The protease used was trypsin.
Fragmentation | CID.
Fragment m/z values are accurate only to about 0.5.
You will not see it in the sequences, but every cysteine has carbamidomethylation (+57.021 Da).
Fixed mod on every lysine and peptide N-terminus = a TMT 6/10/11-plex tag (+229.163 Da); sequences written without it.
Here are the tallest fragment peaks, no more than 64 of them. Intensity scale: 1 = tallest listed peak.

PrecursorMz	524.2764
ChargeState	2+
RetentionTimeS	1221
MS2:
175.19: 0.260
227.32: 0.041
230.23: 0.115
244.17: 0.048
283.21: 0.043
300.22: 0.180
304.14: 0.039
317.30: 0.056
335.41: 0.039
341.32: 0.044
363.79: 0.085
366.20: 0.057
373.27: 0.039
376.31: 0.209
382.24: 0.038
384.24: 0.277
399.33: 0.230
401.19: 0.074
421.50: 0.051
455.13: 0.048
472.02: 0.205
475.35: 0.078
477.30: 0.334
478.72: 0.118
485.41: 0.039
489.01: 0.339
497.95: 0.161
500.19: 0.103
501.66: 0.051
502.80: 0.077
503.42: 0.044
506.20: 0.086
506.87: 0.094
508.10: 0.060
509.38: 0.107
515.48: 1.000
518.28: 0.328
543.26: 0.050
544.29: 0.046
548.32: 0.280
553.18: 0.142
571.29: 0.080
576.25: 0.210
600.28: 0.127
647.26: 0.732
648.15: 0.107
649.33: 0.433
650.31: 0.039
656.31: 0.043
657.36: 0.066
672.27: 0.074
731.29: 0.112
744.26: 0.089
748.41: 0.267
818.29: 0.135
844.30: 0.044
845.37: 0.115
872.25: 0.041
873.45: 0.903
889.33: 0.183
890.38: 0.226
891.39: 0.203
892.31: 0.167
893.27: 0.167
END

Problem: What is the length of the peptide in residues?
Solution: 7 residues.

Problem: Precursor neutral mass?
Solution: Take the m/z, subtract 1.00728, multiply what remains by 2, and you get 1046.538 Da.

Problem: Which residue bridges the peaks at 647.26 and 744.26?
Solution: With a residue mass of 97.05, proline (P) matches the gap of 97.00.

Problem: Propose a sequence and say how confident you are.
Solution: SCVAPER (firm)

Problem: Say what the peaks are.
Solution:
precursor-H2O^2 515.48
b6 873.45
b4 647.26
b2 477.30
a3 548.32
y3-NH3 384.24
y1 175.19
b3 576.25
y4 472.02
y6 731.29
b4 iso1 648.15
b5 744.26
y5 571.29
y3 401.19
y6^2 366.20
b1 317.30
y4-NH3 455.13
y2 304.14

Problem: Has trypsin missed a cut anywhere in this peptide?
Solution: No site was missed.